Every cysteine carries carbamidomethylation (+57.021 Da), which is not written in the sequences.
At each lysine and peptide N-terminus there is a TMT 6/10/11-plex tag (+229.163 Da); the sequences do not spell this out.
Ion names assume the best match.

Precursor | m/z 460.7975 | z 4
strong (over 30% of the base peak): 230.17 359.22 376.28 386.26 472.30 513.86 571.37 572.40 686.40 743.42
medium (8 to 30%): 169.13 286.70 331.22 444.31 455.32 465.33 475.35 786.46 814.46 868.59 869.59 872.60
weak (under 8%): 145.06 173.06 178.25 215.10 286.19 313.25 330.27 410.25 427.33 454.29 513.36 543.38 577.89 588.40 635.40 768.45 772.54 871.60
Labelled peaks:
145.06	int DG-CO
173.06	int DG
215.10	int VD
230.17	whole tag
286.70	y3²⁺
331.22	a1
359.22	b1
376.28	y1
427.33	int PK-CO
444.31	a2
454.29	b2-H2O
455.32	int PK
465.33	y4²⁺
472.30	b2
475.35	y2
513.86	y5²⁺
543.38	a3
571.37	b3
572.40	y3
577.89	y7²⁺
635.40	y8²⁺
686.40	b4
743.42	b5
786.46	a6
814.46	b6
Putative peptide: ELVDGAPKPVK
Chance of being right: 99%
PTMs: only the fixed ones; Chemical formula: C76[13C]12H149N16[15N]3O22; Calculated mass: 1839.1438 Da; Intensity explained: 81%; Bonds covered: 10 of 10; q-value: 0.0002; From protein: Large ribosomal subunit protein bL12 (rplL, B8G1V3); Species: Desulfitobacterium hafniense; Measured neutral mass: 1839.161 Da

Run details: Sample source (organism): Desulfitobacterium hafniense DCB-2. Conditions of this sample: strain: DCB-2; material: cells; extract: OFF-Gel peptide fraction; fraction: 02. The enzyme used for digestion was trypsin. Acquisition details: instrument Orbitrap Fusion Lumos, fragmentation HCD.